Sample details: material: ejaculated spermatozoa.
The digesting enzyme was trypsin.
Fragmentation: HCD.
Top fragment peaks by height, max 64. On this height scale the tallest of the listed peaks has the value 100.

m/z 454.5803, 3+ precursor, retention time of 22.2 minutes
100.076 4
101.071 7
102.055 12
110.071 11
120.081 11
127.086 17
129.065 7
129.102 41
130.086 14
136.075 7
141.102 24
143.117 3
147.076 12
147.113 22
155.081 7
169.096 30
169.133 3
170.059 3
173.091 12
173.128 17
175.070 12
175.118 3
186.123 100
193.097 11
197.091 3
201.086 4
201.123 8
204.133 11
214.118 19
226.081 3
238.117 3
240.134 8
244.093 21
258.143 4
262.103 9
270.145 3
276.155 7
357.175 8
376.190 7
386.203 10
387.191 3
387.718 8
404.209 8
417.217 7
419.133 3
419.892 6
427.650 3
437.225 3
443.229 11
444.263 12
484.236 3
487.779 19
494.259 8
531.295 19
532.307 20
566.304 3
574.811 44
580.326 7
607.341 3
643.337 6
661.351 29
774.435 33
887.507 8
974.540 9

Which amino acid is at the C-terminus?
That is lysine (K).

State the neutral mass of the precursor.
In daltons, 1360.719, from (m/z − 1.00728) × 3.

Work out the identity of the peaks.
y1 +K at 147.11 | y2 +E at 276.16 | y3 +Q at 404.21 | y4 +K at 532.31 | y5 +E at 661.35 | y6 +L at 774.44 | y6 2+ at 387.72 | y7 2+ +L at 444.26 | y8 +S at 974.54 | y8 2+ at 487.78 | y9 2+ +S at 531.30 | y10 2+ +S at 574.81 | b2 +NV at 214.12 | y1-H2O at 129.10 | y1-NH3 at 130.09 | y2-H2O at 258.14 | y3-H2O at 386.20 | y3-NH3 at 387.19 | y5-H2O at 643.34 | b2-NH3 at 197.09 | a2 at 186.12 | internal SS-CO at 147.08 | internal SL-CO at 173.13 | internal SS at 175.07 | internal SL at 201.12 | internal SSS-H2O at 244.09 | internal SSS at 262.10 | imm(Q) at 101.07 | imm(E) at 102.06

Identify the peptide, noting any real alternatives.
NVSSSLLEKQEK
Reliability: high